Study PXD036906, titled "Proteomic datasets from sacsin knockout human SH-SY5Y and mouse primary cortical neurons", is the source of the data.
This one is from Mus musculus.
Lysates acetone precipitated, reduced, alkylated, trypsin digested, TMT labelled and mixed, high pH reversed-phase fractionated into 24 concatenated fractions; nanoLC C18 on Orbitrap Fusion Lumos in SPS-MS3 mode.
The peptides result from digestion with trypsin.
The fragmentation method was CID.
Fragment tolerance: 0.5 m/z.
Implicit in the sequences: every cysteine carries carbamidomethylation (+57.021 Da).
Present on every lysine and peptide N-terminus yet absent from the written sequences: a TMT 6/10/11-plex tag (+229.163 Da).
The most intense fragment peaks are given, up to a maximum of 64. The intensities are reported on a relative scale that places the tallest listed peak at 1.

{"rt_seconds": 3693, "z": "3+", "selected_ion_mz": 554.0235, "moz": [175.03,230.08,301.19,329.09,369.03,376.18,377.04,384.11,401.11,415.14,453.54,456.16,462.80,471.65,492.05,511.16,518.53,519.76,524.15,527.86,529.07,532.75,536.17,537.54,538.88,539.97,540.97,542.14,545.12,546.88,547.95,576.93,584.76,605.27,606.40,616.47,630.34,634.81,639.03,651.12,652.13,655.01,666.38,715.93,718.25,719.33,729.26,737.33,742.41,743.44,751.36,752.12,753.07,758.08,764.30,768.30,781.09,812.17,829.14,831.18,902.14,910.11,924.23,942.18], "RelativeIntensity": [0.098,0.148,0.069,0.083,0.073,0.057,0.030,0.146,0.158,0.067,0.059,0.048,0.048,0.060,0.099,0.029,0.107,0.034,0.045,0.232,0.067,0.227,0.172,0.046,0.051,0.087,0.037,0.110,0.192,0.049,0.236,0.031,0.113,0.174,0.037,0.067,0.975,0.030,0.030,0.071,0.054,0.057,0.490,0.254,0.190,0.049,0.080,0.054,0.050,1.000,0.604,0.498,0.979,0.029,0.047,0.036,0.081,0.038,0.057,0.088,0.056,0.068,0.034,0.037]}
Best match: VYIILAKPER
Confidence: 99%
Formula: C73[13C]8H136N16[15N]2O18
Error: -0.1 ppm
Explained intensity: 43%
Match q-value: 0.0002
Taxon: Mus musculus
Peak identities:
b9++	743.44
b7++	630.34
y9++	666.38
precursor-H2O+++	547.95
b4	718.25
b3	605.27
y3	401.11
y3-NH3 or y8-H2O+++	384.11
y8++	584.76
b2	492.05
y1	175.03
b1	329.09
a1	301.19
y5++	415.14
y6++	471.65
b4 iso1	719.33
b3 iso1	606.40